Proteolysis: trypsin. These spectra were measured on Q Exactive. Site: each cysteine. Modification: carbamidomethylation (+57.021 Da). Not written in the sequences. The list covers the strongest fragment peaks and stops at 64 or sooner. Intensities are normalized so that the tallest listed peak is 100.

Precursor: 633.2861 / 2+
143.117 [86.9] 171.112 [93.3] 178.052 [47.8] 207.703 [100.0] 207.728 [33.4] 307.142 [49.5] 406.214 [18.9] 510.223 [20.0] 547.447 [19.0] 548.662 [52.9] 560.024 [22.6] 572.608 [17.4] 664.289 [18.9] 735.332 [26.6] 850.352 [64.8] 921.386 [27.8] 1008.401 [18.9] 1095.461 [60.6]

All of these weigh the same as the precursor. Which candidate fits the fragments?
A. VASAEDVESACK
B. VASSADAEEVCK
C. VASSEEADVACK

Answer: B, VASSADAEEVCK. Matched b and y ions stand at 3 for A, 8 for B and 4 for C.

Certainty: secure, 99%
Annotated peaks:
143.12  a2
171.11  b2
307.14  y2
406.21  y3
664.29  y5
735.33  y6
850.35  y7
921.39  y8
1095.46  y10